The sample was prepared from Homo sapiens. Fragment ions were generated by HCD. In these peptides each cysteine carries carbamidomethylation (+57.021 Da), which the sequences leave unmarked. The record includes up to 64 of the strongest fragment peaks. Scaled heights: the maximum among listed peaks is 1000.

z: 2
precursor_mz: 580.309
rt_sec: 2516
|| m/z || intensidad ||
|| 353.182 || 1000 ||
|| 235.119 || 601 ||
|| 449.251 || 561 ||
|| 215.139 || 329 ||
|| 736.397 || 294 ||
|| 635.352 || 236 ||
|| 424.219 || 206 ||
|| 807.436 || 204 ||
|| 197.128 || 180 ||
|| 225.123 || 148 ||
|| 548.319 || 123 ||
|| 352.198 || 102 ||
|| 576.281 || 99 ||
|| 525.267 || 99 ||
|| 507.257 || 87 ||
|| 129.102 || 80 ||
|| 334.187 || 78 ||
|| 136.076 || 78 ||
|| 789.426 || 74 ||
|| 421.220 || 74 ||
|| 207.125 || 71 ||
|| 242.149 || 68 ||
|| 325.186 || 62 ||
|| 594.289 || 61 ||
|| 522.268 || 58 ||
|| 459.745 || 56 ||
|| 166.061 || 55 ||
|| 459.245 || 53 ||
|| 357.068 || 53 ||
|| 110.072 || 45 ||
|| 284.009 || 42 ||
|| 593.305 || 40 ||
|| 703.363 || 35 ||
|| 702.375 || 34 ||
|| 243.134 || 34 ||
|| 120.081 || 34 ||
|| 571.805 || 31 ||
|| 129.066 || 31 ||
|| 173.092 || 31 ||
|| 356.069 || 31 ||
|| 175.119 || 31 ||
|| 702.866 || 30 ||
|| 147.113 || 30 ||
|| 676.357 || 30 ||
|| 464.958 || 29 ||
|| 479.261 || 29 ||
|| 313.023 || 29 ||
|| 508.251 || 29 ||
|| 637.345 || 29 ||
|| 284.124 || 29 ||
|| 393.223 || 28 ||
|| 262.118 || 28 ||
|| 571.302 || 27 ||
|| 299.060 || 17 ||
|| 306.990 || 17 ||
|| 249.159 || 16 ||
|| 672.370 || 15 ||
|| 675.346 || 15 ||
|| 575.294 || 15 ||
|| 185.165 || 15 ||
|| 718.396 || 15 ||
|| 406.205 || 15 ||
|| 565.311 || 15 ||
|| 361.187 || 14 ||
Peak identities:
353.182	b3
235.119	int PH
449.251	y4
215.139	y2
736.397	y7
635.352	y6
424.219	b4
807.436	y8
197.128	a2
225.123	b2
548.319	y5
352.198	y3
525.267	b5
507.257	b5-H2O
334.187	y3-H2O
789.426	y8-H2O
421.220	int SVPH
207.125	int PH-CO
242.149	int LQ
325.186	a3
594.289	b6-H2O
459.745	y9-H2O^2+ isotope
459.245	y9-H2O^2+
110.072	Imm-H
571.805	precursor-H2O^2+ isotope
173.092	int AT
571.302	precursor-H2O^2+
718.396	y7-H2O
406.205	b4-H2O
Possible identities: {"[-17.0265]-QLQATSVPHPV": 0.99}
Formula: C52H82N14O16
Theoretical neutral mass: 1158.6033 Da
Explained intensity: 80%
Protein: Aurora kinase A (AURKA, O14965)
Measured neutral mass: 1158.603 Da